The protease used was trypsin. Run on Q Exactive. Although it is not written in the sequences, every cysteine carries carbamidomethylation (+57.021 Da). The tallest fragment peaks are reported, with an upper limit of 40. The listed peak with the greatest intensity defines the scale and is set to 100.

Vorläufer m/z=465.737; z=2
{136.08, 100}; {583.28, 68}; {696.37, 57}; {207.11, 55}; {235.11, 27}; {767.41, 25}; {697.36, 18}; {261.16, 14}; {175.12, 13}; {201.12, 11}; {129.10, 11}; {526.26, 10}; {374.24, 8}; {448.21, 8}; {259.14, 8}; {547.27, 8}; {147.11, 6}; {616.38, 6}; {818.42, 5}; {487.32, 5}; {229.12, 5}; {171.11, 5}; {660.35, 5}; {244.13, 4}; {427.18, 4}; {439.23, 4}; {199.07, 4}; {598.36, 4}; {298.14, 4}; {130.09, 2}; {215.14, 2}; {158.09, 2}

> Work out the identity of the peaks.
175.12 y1 +R | 439.23 y3 +YT | 526.26 y4 +S | 583.28 y5 +G | 696.37 y6 +I | 767.41 y7 +A | 235.11 b2 +YA | 158.09 y1-NH3 | 259.14 y2-NH3 | 207.11 a2 | 171.11 int. IG | 136.08 Imm-Y

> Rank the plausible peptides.
YAIGSYTR
How sure: very high
Close rivals: none